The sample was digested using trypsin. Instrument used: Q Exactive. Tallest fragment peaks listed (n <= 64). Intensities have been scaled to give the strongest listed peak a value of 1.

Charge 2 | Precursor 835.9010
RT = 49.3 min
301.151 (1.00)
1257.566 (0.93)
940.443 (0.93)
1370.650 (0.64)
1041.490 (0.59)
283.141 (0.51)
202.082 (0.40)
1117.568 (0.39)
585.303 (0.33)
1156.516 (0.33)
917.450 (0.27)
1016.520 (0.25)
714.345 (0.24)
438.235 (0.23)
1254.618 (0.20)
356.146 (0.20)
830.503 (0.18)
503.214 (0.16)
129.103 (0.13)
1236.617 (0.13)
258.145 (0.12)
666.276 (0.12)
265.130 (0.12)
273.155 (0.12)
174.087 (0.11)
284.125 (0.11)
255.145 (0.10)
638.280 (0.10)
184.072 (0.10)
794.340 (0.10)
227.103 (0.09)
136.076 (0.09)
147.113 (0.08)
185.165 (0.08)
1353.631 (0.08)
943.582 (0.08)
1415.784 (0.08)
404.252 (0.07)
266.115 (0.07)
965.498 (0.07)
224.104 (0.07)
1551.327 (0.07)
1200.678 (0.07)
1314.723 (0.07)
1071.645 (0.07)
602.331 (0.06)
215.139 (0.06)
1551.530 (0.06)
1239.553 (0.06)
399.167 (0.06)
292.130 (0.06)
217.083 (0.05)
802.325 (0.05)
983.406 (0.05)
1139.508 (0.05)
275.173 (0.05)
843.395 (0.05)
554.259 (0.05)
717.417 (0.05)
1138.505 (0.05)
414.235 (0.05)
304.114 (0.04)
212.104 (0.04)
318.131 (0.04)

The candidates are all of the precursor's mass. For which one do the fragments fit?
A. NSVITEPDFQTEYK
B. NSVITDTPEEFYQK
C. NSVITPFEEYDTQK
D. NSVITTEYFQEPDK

Answer: B

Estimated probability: 0.99
Peaks accounted for: y1-H2O (129.103), Imm-Y (136.076), y1 (147.113), a2 (174.087), b2-H2O (184.072), b2 (202.082), int IT (215.139), int TD (217.083), int PE (227.103), y2-NH3 (258.145), a3 (273.155), y2 (275.173), b3-H2O (283.141), b3-NH3 (284.125), int YQ (292.130), b3 (301.151), int TDT (318.131), int PEE (356.146), b4 (414.235), y3 (438.235), int PEEF (503.214), y4 (585.303), int PEEFY (666.276), y5 (714.345), int PEEFYQ (794.340), y6 (843.395), y7 (940.443), y8 (1041.490), y9-H2O (1138.505), y9-H2O 13C (1139.508), y9 (1156.516), y10-H2O (1239.553), y10 (1257.566), y11-NH3 (1353.631), y11 (1370.650)
Probable co-eluting peptide: AALTNEQIIEAIKEK, 2+, precursor 835.97. Ions: y3 (404.252), y6 (717.417), y7 (830.503), y8 (943.582), y9 (1071.645), y10 (1200.678), y11 (1314.723), y12 (1415.784)